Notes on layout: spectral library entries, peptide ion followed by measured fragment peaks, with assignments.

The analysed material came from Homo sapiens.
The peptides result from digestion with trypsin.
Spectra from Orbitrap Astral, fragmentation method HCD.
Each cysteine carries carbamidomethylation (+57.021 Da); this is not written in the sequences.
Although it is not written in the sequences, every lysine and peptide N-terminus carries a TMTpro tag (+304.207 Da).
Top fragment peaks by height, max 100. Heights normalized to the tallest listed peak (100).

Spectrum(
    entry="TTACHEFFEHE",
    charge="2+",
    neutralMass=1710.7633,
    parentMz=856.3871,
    mz_array=np.array([502.741,110.071,285.118,738.376,267.109,576.277,438.220,1004.479,249.097,562.279,578.347,844.895,488.743,396.151,414.163,847.439,561.227,647.370,239.113,782.861,406.261,710.387,1151.540,649.808,875.439,976.484,424.227,305.218,221.103,507.308,298.096,267.148,1123.557,690.289,156.076,120.080,392.717,714.337,850.320,230.170,850.357,599.225,700.306,277.119,819.349,506.309,138.066,1427.662,386.187,974.399,298.189,1390.583,560.338,250.085,847.887,837.353,233.179,595.381,550.351,1557.683,746.292,1245.552,1407.587,369.135,645.260,921.376,635.812,728.294,708.297,784.428,1379.596,498.174,574.206,534.318,848.361,757.298,295.103,847.930,575.783,378.142,270.105,379.141,1298.623,1507.625,878.354,452.191,1022.416,1113.496,260.093,463.287,175.118,822.362,788.939,1167.483,457.759,1577.618,1426.594,407.172,1554.642,142.530]),
    intensity_array=np.array([100,88,54,44,36,35,30,22,20,18,15,15,14,14,14,13,12,11,11,11,10,10,10,9,9,9,8,8,8,8,8,8,7,7,7,7,7,6,6,5,5,5,5,4,4,4,4,4,4,4,4,4,4,3,3,3,3,3,3,3,3,3,3,3,3,3,3,3,3,3,3,3,3,3,3,3,3,3,3,3,3,2,2,2,2,2,2,2,2,2,2,2,2,2,2,2,2,2,2,2]),
    label=["b6(2+)","imm. H","y2","b4","y2-18","b7(2+)","b5(2+)","b6","","","b3","","","y3-18","y3","a5","y4","","","b10(2+)","b1","","b7","b8(2+)","b5","a6","","","","b2","internal CH","","a7","y5-18","","imm. F","","b9(2+)","","","","","","internal EF","","","","b9","","y7","","","b3-18","","parent-17(2+)","y6","","","a3","","","","","internal ACH","","","","","y5","","","internal ACHE","internal CHEF","","","","","","","","","","b8","","","","","","","","","","","","","","","","",""]
)
Certainty: 99%

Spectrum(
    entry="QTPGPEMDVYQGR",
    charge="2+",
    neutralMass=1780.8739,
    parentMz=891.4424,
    mz_array=np.array([535.270,622.328,846.413,648.351,777.395,1625.765,1349.614,1248.586,433.271,620.951,1160.552,305.215,863.448,230.169,749.394,232.141,920.012,868.408,1017.431,1582.727,1469.724,791.363,737.354,1332.812,233.179,760.093,489.207,364.141,1169.596,786.461,322.243,659.398,841.921,534.322,1268.596,596.745,1032.255,1230.562,1255.534,1118.482,579.377,609.295,206.093,1590.748,506.232,510.245,1116.543,404.280,175.118,480.241,898.412,677.259,1606.719,215.129,741.296,1411.603,1153.504,1621.760,482.192,1267.525,798.352,247.824,524.273,286.103,698.388,536.376,580.271,271.108,291.106,588.251,1550.755,219.178,159.092,376.286,1050.586,512.212,1386.670,178.166,577.218,627.242,557.257,809.395,492.293,816.476,1477.678,886.501,686.381,800.306,893.500,841.400,1375.666,451.316,267.119,305.183,808.374,604.320,453.203,1170.559,474.143,668.320]),
    intensity_array=np.array([100,91,80,75,59,57,56,50,49,48,39,39,34,34,33,29,27,26,26,25,24,24,24,22,21,20,20,20,19,19,18,18,18,17,17,17,16,16,16,16,16,15,15,14,13,13,13,13,13,13,13,12,12,12,12,12,12,11,11,11,11,11,11,11,10,10,10,10,10,10,10,10,10,9,9,9,9,9,9,9,9,9,9,9,9,9,9,8,8,8,8,8,8,8,7,7,7,7,7,7]),
    label=["","y5","","","","","y12","y11","b1","","b8","intact tag","","","","y2","","y7","","","","","y6","","","","","","","","","","","b2","","","","y11-18","","","","","","b12-17","y4-17","","","","y1","","","","","","","","","","","","","","","","","","","","","","b11","","","","","","","","","internal PGPEMD","","","","","","","","","","","","","","","","","","","",""]
)
Certainty: 99%

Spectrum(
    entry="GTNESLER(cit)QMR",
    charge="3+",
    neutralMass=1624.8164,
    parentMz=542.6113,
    mz_array=np.array([577.328,703.319,591.299,706.370,677.340,793.401,685.306,720.346,463.282,362.234,175.119,306.158,877.447,775.392,574.275,548.295,223.140,816.402,417.189,765.406,790.421,903.436,158.092,678.375,173.128,434.218,932.460,833.430,336.167,906.483,634.370,370.677,776.377,445.272,257.651,313.166,904.451,559.315,604.302,388.196,578.307,372.208,379.691,891.440,199.070,226.118,920.469,323.224,632.364,418.175,660.832,419.254,501.211,269.123,276.168,525.734,115.086,110.073,738.433,353.689,361.235,824.765,773.417,562.316,549.338,748.384,203.141,888.481,305.211,355.195,400.216,1049.516,572.658,299.168,458.250,377.716,431.237,1680.871,209.145,673.253,330.206,337.693,659.327,1117.072,278.079,660.305,321.195,173.076,758.365,499.246,795.994,449.748,416.207,374.695,345.671,456.702,224.103,548.774,784.091,428.230]),
    intensity_array=np.array([100,64,58,50,44,41,39,37,36,35,34,29,29,25,24,21,21,21,17,17,17,16,16,15,15,15,14,14,14,13,12,11,11,11,11,11,11,10,10,10,10,10,9,9,9,9,9,9,9,8,8,8,8,8,8,8,8,8,8,8,8,8,7,7,7,7,7,7,6,6,6,6,6,6,6,6,6,6,6,6,6,6,6,6,6,6,5,5,5,5,5,5,5,5,5,5,5,5,5,5]),
    label=["b3","y5-17","y4","b4","","b5","","y5","b2","b1","y1","y2","","b5-18","y4-17","","","y6-17","y3-17","a5","","y7-17","y1-17","a4","","y3","","y6","","b6","","","b5-17","b2-18","","","","b3-18","","","","","","","","","y7","","","","b9(2+)","","","","","","","","","","","","","","a3","","","b6-18","intact tag","","internal LER(cit)","y8","","","","","","","","","","","","","","","","","","","","","y3-18","","","","","","",""]
)
Certainty: 90%